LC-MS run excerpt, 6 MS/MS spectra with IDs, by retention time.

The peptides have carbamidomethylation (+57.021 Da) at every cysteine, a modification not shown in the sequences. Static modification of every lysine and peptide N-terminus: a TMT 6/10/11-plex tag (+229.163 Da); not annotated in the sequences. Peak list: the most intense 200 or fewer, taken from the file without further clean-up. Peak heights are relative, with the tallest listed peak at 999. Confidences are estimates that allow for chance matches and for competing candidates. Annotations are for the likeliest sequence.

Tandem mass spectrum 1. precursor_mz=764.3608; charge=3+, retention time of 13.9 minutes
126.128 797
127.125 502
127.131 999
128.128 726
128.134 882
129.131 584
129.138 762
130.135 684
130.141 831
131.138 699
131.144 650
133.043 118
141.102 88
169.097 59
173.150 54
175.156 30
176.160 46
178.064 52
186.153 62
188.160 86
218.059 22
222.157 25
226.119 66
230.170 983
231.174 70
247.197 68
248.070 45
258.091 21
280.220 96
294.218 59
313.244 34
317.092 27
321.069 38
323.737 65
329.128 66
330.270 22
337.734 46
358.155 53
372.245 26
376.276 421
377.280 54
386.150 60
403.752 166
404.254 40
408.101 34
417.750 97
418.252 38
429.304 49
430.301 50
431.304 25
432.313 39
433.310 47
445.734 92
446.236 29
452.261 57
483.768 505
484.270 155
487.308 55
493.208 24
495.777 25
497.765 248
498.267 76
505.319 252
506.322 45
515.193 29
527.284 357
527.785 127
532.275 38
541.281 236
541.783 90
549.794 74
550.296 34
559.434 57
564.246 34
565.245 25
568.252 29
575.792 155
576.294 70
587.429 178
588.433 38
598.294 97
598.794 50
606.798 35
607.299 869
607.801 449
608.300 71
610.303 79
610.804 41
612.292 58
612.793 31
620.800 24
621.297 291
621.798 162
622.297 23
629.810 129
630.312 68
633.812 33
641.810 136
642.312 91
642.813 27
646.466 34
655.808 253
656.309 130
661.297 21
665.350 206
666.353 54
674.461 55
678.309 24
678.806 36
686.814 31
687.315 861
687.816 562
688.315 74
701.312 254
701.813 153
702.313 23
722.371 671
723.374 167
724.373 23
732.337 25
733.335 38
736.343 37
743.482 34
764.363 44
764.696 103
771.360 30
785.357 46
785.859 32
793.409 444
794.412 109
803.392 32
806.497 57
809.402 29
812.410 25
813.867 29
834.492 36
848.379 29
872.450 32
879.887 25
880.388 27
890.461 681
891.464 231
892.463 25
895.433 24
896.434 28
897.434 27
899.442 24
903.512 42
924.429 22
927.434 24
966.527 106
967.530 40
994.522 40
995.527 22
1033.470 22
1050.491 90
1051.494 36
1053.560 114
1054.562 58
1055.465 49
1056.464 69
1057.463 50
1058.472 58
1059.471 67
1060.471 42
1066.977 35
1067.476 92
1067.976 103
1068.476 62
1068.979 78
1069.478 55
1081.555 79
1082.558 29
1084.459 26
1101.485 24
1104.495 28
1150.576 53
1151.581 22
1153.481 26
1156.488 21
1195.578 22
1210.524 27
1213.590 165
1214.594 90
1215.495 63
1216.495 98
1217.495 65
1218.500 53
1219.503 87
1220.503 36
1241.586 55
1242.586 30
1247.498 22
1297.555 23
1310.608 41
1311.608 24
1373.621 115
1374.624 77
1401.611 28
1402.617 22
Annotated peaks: 376.276 [y1]; 505.319 [y2]; 665.350 [y3]; 722.371 [y4]; 793.409 [y5]; 890.461 [y6]; 445.734 [y6++]; 1050.491 [y7]; 1210.524 [y8]; 1297.555 [y9]; 587.429 [b1]; 294.218 [b1++]; 674.461 [b2]; 337.734 [b2++]; 834.492 [b3]; 417.750 [b3++]; 994.522 [b4]; 497.765 [b4++]; 1081.555 [b5]; 541.281 [b5++]; 1241.586 [b6]; 621.297 [b6++]; 1401.611 [b7]; 701.312 [b7++]; 785.357 [b9++]; 813.867 [b10++]; 487.308 [y2-H2O]; 872.450 [y6-H2O]; 1033.470 [y7-NH3]; 532.275 [b5-H2O++]; 612.292 [b6-H2O++]; 559.434 [a1]; 646.466 [a2]; 806.497 [a3]; 966.527 [a4]; 1053.560 [a5]; 1213.590 [a6]; 1373.621 [a7]; 764.363 [p+++]; 226.119 [int PAG]; 329.128 [int CPA]; 386.150 [int CPAG]; 408.101 [int SCC]; 515.193 [int PAGCE]; 133.043 [imm C(cam)]; 230.170 [whole tag]; 126.128 [tag reporter]; 127.125 [tag reporter]; 127.131 [tag reporter]; 128.128 [tag reporter]; 128.134 [tag reporter]; 129.131 [tag reporter]; 129.138 [tag reporter]; 130.135 [tag reporter]; 130.141 [tag reporter]; 131.138 [tag reporter]; 131.144 [tag reporter]; 231.174 [whole tag M+1]; 377.280 [y1 M+1]; 418.252 [b3++ M+1]; 446.236 [y6++ M+1]; 498.267 [b4++ M+1]; 506.322 [y2 M+1]; 541.783 [b5++ M+1]; 588.433 [b1 M+1]; 612.793 [b6-H2O++ M+1]; 621.798 [b6++ M+1]; 622.297 [b6++ M+2]; 666.353 [y3 M+1]; 701.813 [b7++ M+1]; 702.313 [b7++ M+2]; 723.374 [y4 M+1]; 724.373 [y4 M+2]; 764.696 [p+++ M+1]; 785.859 [b9++ M+1]; 794.412 [y5 M+1]; 891.464 [y6 M+1]; 892.463 [y6 M+2]; 967.530 [a4 M+1]; 995.527 [b4 M+1]; 1051.494 [y7 M+1]; 1054.562 [a5 M+1]; 1082.558 [b5 M+1]; 1214.594 [a6 M+1]; 1242.586 [b6 M+1]; 1374.624 [a7 M+1]; 1402.617 [b7 M+1]
Ranked matches:
1. KSCCSCCPAGCEK - confident, 99%
Chemical formula: C82[13C]12H158N23[15N]3O29S5; Monoisotopic mass: 2290.0605 Da; Bonds covered: 12 of 12; Species: Rattus norvegicus

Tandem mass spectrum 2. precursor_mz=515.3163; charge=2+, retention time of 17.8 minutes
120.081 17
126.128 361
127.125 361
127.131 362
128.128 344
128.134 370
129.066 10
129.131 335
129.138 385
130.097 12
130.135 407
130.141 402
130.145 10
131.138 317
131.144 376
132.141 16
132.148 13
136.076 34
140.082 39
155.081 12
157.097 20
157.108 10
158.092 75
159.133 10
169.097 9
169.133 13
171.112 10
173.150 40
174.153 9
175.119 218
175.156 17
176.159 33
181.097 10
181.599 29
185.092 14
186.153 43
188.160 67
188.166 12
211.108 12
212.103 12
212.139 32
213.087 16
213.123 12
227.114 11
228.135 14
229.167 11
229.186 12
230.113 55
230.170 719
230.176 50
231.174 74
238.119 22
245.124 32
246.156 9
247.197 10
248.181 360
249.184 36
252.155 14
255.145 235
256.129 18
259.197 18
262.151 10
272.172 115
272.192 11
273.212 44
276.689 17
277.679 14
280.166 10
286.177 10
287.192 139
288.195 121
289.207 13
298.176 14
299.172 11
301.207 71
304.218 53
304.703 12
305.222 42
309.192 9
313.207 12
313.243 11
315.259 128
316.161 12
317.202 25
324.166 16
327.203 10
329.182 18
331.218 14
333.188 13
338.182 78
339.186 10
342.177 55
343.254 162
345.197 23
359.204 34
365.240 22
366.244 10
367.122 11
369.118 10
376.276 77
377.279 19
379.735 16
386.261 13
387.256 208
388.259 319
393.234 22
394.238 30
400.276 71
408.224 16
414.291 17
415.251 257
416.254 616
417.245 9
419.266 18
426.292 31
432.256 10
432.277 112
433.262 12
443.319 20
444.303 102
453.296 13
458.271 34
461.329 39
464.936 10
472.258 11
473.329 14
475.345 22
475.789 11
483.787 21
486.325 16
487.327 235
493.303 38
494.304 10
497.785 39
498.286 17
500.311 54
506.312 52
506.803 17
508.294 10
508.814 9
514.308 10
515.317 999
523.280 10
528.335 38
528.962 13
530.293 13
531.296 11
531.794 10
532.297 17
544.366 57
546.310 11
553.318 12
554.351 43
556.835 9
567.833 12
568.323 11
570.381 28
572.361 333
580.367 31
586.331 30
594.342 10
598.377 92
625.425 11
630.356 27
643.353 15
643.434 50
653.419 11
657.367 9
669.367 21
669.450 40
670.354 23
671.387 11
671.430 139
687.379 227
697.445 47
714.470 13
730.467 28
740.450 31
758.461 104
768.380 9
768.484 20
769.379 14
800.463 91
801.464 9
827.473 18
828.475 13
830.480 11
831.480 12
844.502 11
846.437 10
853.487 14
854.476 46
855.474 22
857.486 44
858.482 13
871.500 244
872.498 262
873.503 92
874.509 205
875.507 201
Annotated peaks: 175.119 [y1]; 272.172 [y2]; 359.204 [y3]; 458.271 [y4]; 586.331 [y5]; 687.379 [y6]; 343.254 [b1]; 444.303 [b2]; 572.361 [b3]; 671.430 [b4]; 758.461 [b5]; 157.108 [y1-H2O]; 158.092 [y1-NH3]; 255.145 [y2-NH3]; 342.177 [y3-NH3]; 568.323 [y5-H2O]; 669.367 [y6-H2O]; 670.354 [y6-NH3]; 426.292 [b2-H2O]; 554.351 [b3-H2O]; 653.419 [b4-H2O]; 740.450 [b5-H2O]; 315.259 [a1]; 544.366 [a3]; 643.434 [a4]; 730.467 [a5]; 506.312 [p-H2O++]; 506.803 [p-NH3++]; 515.317 [p++]; 329.182 [int TQV]; 230.170 [whole tag]; 126.128 [tag reporter]; 127.125 [tag reporter]; 127.131 [tag reporter]; 128.128 [tag reporter]; 128.134 [tag reporter]; 129.131 [tag reporter]; 129.138 [tag reporter]; 130.135 [tag reporter]; 130.141 [tag reporter]; 130.145 [tag reporter]; 131.138 [tag reporter]; 131.144 [tag reporter]; 132.141 [tag reporter M+1]; 132.148 [tag reporter M+1]; 231.174 [whole tag M+1]
Ranked matches:
1. LTQVSPR - confident, 99%
Chemical formula: C42[13C]4H81N12[15N]O13; Monoisotopic mass: 1028.6181 Da; Bonds covered: 6 of 6

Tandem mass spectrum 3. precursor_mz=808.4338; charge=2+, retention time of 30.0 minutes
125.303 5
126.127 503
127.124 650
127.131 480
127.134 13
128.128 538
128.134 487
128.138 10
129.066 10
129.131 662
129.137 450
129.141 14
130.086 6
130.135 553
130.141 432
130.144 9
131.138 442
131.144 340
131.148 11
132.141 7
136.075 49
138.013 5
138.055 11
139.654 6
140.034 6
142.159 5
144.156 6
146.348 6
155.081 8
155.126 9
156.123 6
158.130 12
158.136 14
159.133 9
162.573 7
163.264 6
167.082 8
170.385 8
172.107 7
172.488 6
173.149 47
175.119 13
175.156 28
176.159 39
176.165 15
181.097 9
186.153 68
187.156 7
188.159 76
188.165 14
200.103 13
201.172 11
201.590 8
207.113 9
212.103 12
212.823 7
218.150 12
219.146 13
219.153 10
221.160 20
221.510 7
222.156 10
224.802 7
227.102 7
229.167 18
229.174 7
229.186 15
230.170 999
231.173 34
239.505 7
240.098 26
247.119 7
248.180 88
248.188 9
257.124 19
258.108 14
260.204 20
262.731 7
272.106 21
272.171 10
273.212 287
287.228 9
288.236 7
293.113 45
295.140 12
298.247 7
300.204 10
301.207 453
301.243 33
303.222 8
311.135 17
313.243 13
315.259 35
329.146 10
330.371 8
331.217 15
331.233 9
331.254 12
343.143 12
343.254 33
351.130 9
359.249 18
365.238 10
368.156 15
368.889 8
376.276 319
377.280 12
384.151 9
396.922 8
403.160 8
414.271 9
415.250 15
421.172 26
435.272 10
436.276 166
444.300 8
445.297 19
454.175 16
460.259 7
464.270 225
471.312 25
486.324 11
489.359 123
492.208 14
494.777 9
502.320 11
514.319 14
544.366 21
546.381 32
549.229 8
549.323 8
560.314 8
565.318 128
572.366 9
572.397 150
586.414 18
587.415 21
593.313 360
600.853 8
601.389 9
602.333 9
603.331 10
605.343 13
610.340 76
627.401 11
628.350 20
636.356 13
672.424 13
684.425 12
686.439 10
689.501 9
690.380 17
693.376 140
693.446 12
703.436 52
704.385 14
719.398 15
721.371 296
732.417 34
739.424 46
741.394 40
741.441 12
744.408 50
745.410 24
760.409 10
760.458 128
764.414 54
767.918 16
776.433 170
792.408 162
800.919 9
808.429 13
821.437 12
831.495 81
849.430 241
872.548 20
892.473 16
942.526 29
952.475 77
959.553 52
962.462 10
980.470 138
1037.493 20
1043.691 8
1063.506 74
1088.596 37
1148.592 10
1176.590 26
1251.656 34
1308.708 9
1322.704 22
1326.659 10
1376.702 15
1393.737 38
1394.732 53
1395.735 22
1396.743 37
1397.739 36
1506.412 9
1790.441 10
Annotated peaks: 376.276 [y1]; 489.359 [y2]; 301.207 [b1]; 464.270 [b2]; 593.313 [b3]; 721.371 [b4]; 792.408 [b5]; 849.430 [b6]; 980.470 [b7]; 359.249 [y1-NH3]; 572.397 [y3-CH4SO]; 703.436 [y4-CH4SO]; 760.458 [y5-CH4SO]; 831.495 [y6-CH4SO]; 959.553 [y7-CH4SO]; 1088.596 [y8-CH4SO]; 1251.656 [y9-CH4SO]; 962.462 [b7-H2O]; 1063.506 [b8-CH4SO]; 1176.590 [b9-CH4SO]; 273.212 [a1]; 436.276 [a2]; 565.318 [a3]; 693.376 [a4]; 764.414 [a5]; 821.437 [a6]; 952.475 [a7]; 776.433 [p-CH4SO++]; 808.429 [p++]; 129.066 [int AG]; 172.107 [int QA-CO]; 200.103 [int QA]; 240.098 [int EQ-H2O]; 257.124 [int QAG]; 258.108 [int EQ]; 293.113 [int YE]; 311.135 [int EQA-H2O]; 329.146 [int EQA]; 403.160 [int YEQ-H2O]; 421.172 [int YEQ]; 492.208 [int YEQA]; 136.075 [imm Y]; 230.170 [whole tag]; 126.127 [tag reporter]; 127.124 [tag reporter]; 127.131 [tag reporter]; 127.134 [tag reporter]; 128.128 [tag reporter]; 128.134 [tag reporter]; 128.138 [tag reporter]; 129.131 [tag reporter]; 129.137 [tag reporter]; 129.141 [tag reporter]; 130.135 [tag reporter]; 130.141 [tag reporter]; 130.144 [tag reporter]; 131.138 [tag reporter]; 131.144 [tag reporter]; 131.148 [tag reporter]; 132.141 [tag reporter M+1]; 231.173 [whole tag M+1]; 377.280 [y1 M+1]
Ranked matches:
1. AYEQAGMM[+15.9949]LK - probable, 95%
Chemical formula: C65[13C]8H120N14[15N]2O20S2; Monoisotopic mass: 1614.8515 Da; Bonds covered: 9 of 9

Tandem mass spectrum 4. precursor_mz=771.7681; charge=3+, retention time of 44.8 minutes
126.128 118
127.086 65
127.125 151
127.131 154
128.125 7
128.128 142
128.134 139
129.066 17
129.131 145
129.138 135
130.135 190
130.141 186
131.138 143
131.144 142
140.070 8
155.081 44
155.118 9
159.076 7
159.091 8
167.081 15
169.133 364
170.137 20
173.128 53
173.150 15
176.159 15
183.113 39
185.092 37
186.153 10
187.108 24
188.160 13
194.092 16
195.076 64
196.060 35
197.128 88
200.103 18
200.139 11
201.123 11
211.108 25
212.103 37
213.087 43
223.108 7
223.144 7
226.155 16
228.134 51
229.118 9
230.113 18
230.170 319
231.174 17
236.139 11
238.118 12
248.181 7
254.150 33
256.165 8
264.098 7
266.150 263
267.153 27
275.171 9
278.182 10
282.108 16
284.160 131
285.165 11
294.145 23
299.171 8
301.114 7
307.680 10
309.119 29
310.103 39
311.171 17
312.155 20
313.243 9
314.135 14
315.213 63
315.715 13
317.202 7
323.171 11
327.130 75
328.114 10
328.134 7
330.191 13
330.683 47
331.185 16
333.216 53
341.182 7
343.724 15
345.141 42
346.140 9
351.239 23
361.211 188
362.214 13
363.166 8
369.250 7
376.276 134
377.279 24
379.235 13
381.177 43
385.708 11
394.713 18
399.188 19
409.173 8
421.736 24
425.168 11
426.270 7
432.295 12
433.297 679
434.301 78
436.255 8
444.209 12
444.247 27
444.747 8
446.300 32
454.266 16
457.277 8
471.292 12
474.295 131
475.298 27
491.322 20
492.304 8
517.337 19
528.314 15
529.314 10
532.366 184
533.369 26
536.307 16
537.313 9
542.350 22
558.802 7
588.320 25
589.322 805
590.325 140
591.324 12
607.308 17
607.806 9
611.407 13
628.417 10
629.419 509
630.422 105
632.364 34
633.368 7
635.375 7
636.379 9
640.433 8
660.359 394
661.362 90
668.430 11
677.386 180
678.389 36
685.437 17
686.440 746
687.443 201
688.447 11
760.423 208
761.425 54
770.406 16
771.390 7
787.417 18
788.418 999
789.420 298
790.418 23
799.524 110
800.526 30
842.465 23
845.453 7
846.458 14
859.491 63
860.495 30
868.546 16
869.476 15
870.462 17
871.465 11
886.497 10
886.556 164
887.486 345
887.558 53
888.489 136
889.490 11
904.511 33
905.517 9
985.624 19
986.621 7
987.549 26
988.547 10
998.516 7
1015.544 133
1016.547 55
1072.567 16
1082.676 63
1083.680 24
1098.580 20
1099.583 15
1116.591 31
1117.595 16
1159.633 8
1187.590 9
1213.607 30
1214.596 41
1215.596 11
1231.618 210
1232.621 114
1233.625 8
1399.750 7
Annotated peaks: 376.276 [y1]; 433.297 [y2]; 532.366 [y3]; 629.419 [y4]; 315.213 [y4++]; 686.440 [y5]; 343.724 [y5++]; 799.524 [y6]; 886.556 [y7]; 985.624 [y8]; 1082.676 [y9]; 361.211 [b1]; 474.295 [b2]; 589.322 [b3]; 660.359 [b4]; 788.418 [b5]; 887.486 [b6]; 1015.544 [b7]; 1116.591 [b8]; 1231.618 [b9]; 611.407 [y4-H2O]; 868.546 [y7-H2O]; 869.476 [b6-H2O]; 870.462 [b6-NH3]; 998.516 [b7-NH3]; 1098.580 [b8-H2O]; 1213.607 [b9-H2O]; 1214.596 [b9-NH3]; 333.216 [a1]; 446.300 [a2]; 632.364 [a4]; 760.423 [a5]; 859.491 [a6]; 987.549 [a7]; 127.086 [int GP-CO]; 155.081 [int GP]; 169.133 [int PV-CO]; 173.128 [int SI-CO]; 183.113 [int SI-H2O]; 185.092 [int DP-CO]; 187.108 [int VS]; 197.128 [int PV]; 200.103 [int AQ]; 200.139 [int QV-CO]; 201.123 [int SI]; 212.103 [int QT-H2O]; 213.087 [int DP]; 228.134 [int QV]; 229.118 [int LD]; 230.113 [int QT]; 254.150 [int GPV]; 266.150 [int PVS-H2O]; 284.160 [int PVS]; 299.171 [int AQV]; 311.171 [int GPVG]; 312.155 [int DPV]; 314.135 [int TDP]; 327.130 [int QTD-H2O]; 345.141 [int QTD]; 399.188 [int DPVS]; 444.209 [int VQTD]; 454.266 [int PVSIG]; 230.170 [whole tag]; 126.128 [tag reporter]; 127.125 [tag reporter]; 127.131 [tag reporter]; 128.125 [tag reporter]; 128.128 [tag reporter]; 128.134 [tag reporter]; 129.131 [tag reporter]; 129.138 [tag reporter]; 130.135 [tag reporter]; 130.141 [tag reporter]; 131.138 [tag reporter]; 131.144 [tag reporter]; 170.137 [int PV-CO M+1]; 231.174 [whole tag M+1]; 267.153 [int PVS-H2O M+1]; 285.165 [int PVS M+1]; 315.715 [y4++ M+1]; 328.134 [int QTD-H2O M+1]; 346.140 [int QTD M+1]; 362.214 [b1 M+1]; 377.279 [y1 M+1]; 434.301 [y2 M+1]; 475.298 [b2 M+1]; 533.369 [y3 M+1]; 590.325 [b3 M+1]; 591.324 [b3 M+2]; 630.422 [y4 M+1]; 633.368 [a4 M+1]; 661.362 [b4 M+1]; 687.443 [y5 M+1]; 688.447 [y5 M+2]; 761.425 [a5 M+1]; 789.420 [b5 M+1]; 790.418 [b5 M+2]; 800.526 [y6 M+1]; 860.495 [a6 M+1]; 871.465 [b6-NH3 M+1]; 887.558 [y7 M+1]; 888.489 [b6 M+1]; 889.490 [b6 M+2]; 986.621 [y8 M+1]; 988.547 [a7 M+1]; 1016.547 [b7 M+1]; 1083.680 [y9 M+1]; 1099.583 [b8-H2O M+1]; 1117.595 [b8 M+1]; 1215.596 [b9-NH3 M+1]; 1232.621 [b9 M+1]; 1233.625 [b9 M+2]
Ranked matches:
1. MLDAQVQTDPVSIGPVGK - confident, 99%
Chemical formula: C96[13C]8H175N23[15N]2O31S; Monoisotopic mass: 2312.2816 Da; Bonds covered: 17 of 17; Species: Rattus norvegicus

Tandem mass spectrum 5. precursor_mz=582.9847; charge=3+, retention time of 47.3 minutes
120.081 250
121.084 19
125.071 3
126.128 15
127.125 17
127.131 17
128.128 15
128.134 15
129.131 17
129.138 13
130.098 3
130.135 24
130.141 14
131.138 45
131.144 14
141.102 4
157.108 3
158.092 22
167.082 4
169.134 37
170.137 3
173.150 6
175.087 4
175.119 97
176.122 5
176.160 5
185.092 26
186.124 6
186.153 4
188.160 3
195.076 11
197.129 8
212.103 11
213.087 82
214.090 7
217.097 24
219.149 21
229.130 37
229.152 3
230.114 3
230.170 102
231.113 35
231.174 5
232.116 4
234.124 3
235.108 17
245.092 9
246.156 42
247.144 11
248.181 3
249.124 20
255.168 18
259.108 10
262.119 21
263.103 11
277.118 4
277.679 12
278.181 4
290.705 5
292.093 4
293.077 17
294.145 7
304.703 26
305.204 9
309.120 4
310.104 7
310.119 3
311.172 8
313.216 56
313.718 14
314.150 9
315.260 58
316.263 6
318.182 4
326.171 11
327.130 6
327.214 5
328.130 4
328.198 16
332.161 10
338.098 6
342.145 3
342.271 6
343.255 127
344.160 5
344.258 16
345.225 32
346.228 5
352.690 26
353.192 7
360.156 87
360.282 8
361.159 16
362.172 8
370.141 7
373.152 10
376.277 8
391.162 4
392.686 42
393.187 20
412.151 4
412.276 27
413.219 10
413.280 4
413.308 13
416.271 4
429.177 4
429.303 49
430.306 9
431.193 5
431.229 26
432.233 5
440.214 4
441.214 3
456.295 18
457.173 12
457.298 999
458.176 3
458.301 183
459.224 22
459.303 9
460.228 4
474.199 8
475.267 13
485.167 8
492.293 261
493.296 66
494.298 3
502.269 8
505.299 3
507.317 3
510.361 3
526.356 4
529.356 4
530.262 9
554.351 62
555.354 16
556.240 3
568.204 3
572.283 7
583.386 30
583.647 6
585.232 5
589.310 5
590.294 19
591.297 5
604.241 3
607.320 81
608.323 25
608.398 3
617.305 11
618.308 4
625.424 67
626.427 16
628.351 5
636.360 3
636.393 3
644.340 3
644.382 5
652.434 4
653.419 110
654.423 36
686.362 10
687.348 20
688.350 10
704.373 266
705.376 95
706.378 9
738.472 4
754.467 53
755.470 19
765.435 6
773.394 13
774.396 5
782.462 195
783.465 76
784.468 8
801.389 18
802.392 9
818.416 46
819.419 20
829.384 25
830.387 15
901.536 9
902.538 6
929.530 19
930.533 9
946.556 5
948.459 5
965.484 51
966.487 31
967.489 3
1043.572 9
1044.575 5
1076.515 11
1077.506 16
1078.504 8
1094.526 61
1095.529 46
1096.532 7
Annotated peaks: 175.119 [y1]; 246.156 [y2]; 345.225 [y3]; 492.293 [y4]; 607.320 [y5]; 704.373 [y6]; 352.690 [y6++]; 818.416 [y7]; 965.484 [y8]; 1094.526 [y9]; 343.255 [b1]; 457.298 [b2]; 554.351 [b3]; 653.419 [b4]; 782.462 [b5]; 929.530 [b6]; 1043.572 [b7]; 157.108 [y1-H2O]; 158.092 [y1-NH3]; 229.130 [y2-NH3]; 327.214 [y3-H2O]; 328.198 [y3-NH3]; 475.267 [y4-NH3]; 589.310 [y5-H2O]; 590.294 [y5-NH3]; 686.362 [y6-H2O]; 687.348 [y6-NH3]; 801.389 [y7-NH3]; 948.459 [y8-NH3]; 1076.515 [y9-H2O]; 1077.506 [y9-NH3]; 636.393 [b4-NH3]; 765.435 [b5-NH3]; 315.260 [a1]; 429.303 [a2]; 526.356 [a3]; 625.424 [a4]; 754.467 [a5]; 901.536 [a6]; 169.134 [int PV-CO]; 185.092 [int PD-CO]; 197.129 [int PV]; 212.103 [int NP]; 213.087 [int PD]; 219.149 [int FV-CO]; 234.124 [int FN-CO]; 235.108 [int DF-CO]; 247.144 [int FV]; 249.124 [int EF-CO]; 259.108 [int EF-H2O]; 262.119 [int FN]; 263.103 [int DF]; 277.118 [int EF]; 311.172 [int NPV]; 318.182 [int FVA]; 326.171 [int PVE]; 327.130 [int NPD]; 360.156 [int PDF]; 362.172 [int DFV]; 373.152 [int EFN-H2O]; 391.162 [int EFN]; 440.214 [int NPVE]; 459.224 [int PDFV]; 474.199 [int FNPD]; 530.262 [int PDFVA]; 120.081 [imm F]; 230.170 [whole tag]; 126.128 [tag reporter]; 127.125 [tag reporter]; 127.131 [tag reporter]; 128.128 [tag reporter]; 128.134 [tag reporter]; 129.131 [tag reporter]; 129.138 [tag reporter]; 130.135 [tag reporter]; 130.141 [tag reporter]; 131.138 [tag reporter]; 131.144 [tag reporter]; 121.084 [imm F M+1]; 170.137 [int PV-CO M+1]; 176.122 [y1 M+1]; 214.090 [int PD M+1]; 231.174 [whole tag M+1]; 316.263 [a1 M+1]; 344.258 [b1 M+1]; 346.228 [y3 M+1]; 353.192 [y6++ M+1]; 361.159 [int PDF M+1]; 430.306 [a2 M+1]; 458.301 [b2 M+1]; 459.303 [b2 M+2]; 460.228 [int PDFV M+1]; 493.296 [y4 M+1]; 494.298 [y4 M+2]; 555.354 [b3 M+1]; 591.297 [y5-NH3 M+1]; 608.323 [y5 M+1]; 626.427 [a4 M+1]; 654.423 [b4 M+1]; 688.350 [y6-NH3 M+1]; 705.376 [y6 M+1]; 706.378 [y6 M+2]; 755.470 [a5 M+1]; 783.465 [b5 M+1]; 784.468 [b5 M+2]; 802.392 [y7-NH3 M+1]; 819.419 [y7 M+1]; 902.538 [a6 M+1]; 930.533 [b6 M+1]; 966.487 [y8 M+1]; 967.489 [y8 M+2]; 1044.575 [b7 M+1]; 1078.504 [y9-NH3 M+1]; 1095.529 [y9 M+1]; 1096.532 [y9 M+2]
Ranked matches:
1. INPVEFNPDFVAR - confident, 99%
Chemical formula: C78[13C]4H124N19[15N]O22; Monoisotopic mass: 1745.9304 Da; Bonds covered: 12 of 12

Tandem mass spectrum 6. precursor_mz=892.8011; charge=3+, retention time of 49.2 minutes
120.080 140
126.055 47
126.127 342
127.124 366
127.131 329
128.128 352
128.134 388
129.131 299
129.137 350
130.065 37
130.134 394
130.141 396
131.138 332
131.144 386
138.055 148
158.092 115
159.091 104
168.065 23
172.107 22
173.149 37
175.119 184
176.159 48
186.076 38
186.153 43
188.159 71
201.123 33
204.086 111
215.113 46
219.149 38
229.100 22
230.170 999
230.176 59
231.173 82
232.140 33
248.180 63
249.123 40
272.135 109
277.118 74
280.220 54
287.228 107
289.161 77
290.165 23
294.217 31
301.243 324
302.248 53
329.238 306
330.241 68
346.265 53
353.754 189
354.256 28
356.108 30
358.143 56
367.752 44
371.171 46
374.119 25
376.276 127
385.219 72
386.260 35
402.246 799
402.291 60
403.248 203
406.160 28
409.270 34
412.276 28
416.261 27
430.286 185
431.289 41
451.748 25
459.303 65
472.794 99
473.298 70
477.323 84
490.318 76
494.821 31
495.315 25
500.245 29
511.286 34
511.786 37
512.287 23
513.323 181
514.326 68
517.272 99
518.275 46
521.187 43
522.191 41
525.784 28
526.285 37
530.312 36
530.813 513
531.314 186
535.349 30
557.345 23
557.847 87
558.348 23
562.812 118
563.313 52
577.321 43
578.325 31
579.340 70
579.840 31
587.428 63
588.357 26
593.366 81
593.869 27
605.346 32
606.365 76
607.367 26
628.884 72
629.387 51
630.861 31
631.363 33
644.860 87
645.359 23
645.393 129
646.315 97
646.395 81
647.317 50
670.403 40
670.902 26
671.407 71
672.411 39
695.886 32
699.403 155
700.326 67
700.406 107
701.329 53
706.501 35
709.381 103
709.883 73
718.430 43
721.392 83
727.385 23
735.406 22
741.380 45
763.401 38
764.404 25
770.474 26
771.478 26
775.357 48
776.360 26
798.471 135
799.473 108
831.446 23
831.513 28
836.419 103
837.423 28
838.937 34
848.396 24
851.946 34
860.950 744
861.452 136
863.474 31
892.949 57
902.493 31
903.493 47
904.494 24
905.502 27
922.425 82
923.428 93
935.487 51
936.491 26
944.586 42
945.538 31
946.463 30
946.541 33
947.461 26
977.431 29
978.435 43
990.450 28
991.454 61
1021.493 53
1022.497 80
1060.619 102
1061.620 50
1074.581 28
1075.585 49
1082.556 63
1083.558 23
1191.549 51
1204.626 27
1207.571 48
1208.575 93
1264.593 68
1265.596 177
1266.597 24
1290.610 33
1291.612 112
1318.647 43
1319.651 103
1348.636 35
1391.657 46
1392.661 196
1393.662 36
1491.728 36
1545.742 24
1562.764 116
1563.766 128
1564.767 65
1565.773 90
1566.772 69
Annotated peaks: 376.276 [y1]; 477.323 [y2]; 606.365 [y3]; 721.392 [y4]; 836.419 [y5]; 935.487 [y6]; 1082.556 [y7]; 587.428 [b1]; 294.217 [b1++]; 367.752 [b2++]; 562.812 [b5++]; 741.380 [b8++]; 588.357 [y3-H2O]; 1060.619 [b5-CH4SO]; 706.501 [a2]; 120.080 [imm F]; 230.170 [whole tag]; 126.127 [tag reporter]; 127.124 [tag reporter]; 127.131 [tag reporter]; 128.128 [tag reporter]; 128.134 [tag reporter]; 129.131 [tag reporter]; 129.137 [tag reporter]; 130.134 [tag reporter]; 130.141 [tag reporter]; 131.138 [tag reporter]; 131.144 [tag reporter]; 231.173 [whole tag M+1]; 563.313 [b5++ M+1]; 607.367 [y3 M+1]; 837.423 [y5 M+1]; 936.491 [y6 M+1]; 1061.620 [b5-CH4SO M+1]; 1083.558 [y7 M+1]
Ranked matches:
1. KFM[+15.9949]QDPMEIFVDDETK - probable, 85%
2. another sequence or form - unlikely, 15%
Chemical formula: C111[13C]12H193N22[15N]3O36S2; Monoisotopic mass: 2675.3795 Da; Bonds covered: 11 of 15; Species: Rattus norvegicus
Likely co-fragmented peptide: VTM[+15.9949]WVFEEDIGGR/2 at m/z 892.45, with 175.119 [y1]; 232.140 [y2]; 289.161 [y3]; 402.246 [y4]; 430.286 [b2]; 517.272 [y5]; 577.321 [b3]; 646.315 [y6]; 763.401 [b4]; 775.357 [y7]; 922.425 [y8]; 1021.493 [y9]; 1207.571 [y10]

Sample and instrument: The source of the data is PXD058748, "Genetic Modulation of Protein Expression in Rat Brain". Organism(s): Rattus norvegicus. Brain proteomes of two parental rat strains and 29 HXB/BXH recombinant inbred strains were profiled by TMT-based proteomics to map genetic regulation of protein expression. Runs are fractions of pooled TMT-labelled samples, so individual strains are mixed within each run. Sample details: material: whole brain. Digestion was done with trypsin. Acquired on Orbitrap Fusion with HCD.